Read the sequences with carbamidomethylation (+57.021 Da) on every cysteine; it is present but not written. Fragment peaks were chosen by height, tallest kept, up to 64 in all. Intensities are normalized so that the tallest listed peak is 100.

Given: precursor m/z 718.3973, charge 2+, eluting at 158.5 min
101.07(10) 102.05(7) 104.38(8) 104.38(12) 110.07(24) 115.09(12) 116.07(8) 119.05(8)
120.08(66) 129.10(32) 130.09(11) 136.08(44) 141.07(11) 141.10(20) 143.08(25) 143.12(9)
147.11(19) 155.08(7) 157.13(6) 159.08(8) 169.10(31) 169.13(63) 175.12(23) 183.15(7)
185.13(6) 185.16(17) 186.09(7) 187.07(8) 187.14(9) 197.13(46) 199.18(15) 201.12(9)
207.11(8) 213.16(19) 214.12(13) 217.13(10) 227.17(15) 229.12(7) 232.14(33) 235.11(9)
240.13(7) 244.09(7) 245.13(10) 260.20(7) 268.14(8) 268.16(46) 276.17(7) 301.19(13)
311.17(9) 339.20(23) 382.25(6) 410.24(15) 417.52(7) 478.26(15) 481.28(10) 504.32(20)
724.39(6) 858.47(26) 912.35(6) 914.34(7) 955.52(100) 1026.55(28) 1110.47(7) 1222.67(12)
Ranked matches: {"AAAPVAPPTLSLDGR": "99%"}
PTMs: none
Elemental formula: C63H106N18O20
Theoretical neutral mass: 1434.7831 Da
Matched intensity: 36%
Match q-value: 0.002
Observed mass: 1434.780 Da
Order not fixed by the main ion series: P8-D13
Fragment annotation: 115.09: a2; 143.08: b2; 175.12: y1; 214.12: b3; 232.14: y2; 240.13: int(AAP); 268.16: int(APV); 311.17: b4; 339.20: int(AAPV); 382.25: a5; 410.24: b5; 478.26: y9^2; 481.28: b6; 858.47: y8; 955.52: y9; 1026.55: y10; 1222.67: y12

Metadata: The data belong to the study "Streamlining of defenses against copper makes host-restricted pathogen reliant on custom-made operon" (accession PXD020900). The sample originates from Bordetella bronchiseptica. Sample conditions: material: cells; medium: Stainer-Scholte medium. Proteolytic enzyme: trypsin. The peptides were measured on Q Exactive.